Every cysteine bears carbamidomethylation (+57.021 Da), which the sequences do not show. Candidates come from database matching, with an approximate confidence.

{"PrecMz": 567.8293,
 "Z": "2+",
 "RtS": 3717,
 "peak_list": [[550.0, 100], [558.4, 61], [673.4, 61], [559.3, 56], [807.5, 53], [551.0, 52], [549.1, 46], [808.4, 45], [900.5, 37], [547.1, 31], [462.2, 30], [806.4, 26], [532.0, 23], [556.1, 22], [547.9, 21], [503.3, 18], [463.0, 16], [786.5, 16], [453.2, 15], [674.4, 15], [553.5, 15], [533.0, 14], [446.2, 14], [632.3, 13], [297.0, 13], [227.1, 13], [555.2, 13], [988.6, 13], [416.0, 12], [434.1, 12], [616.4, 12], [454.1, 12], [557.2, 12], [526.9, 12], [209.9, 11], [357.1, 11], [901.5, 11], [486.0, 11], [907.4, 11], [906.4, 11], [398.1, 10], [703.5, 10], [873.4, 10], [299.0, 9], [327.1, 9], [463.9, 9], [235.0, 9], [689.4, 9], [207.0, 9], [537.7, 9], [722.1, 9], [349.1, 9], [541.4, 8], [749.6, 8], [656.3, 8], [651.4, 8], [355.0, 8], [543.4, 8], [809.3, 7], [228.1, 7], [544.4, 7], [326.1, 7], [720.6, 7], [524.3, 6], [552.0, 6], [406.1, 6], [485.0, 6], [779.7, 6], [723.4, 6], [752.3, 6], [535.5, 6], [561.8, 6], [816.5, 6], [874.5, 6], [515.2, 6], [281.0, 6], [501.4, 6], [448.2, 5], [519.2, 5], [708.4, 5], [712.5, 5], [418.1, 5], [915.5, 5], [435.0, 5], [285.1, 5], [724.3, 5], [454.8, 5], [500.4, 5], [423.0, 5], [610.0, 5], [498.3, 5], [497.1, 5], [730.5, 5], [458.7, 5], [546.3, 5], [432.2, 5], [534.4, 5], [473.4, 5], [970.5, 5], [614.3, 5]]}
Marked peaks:
y_4 446.2
y_5 +G 503.3
y_6 +L 616.4
y_7 +G 673.4
y_8 +I 786.5
y_9 +N 900.5
y_10++ +F 524.3
b_2 +SF 235.0
b_3 +N 349.1
b_4 +I 462.2
b_5 +G 519.2
b_6 +L 632.3
b_7 +G 689.4
b_10 +SVI 988.6
b_6-H2O 614.3
b_10-H2O 970.5
a_2 207.0
a_4 434.1
precursor-H2O++ 558.4
y_7 iso1 674.4
y_9 iso1 901.5
First choice: SFNIGLGSVIK - 0.99
Modifications: none | Monoisotopic mass: 1133.6445 Da | Cleavages seen: 8 of 10 | Residues the ladder does not order: S8-I10

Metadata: The peptides come from proteins digested with trypsin. How were the ions fragmented? By CID. Fragment masses are of low resolution, good to about 0.5 m/z.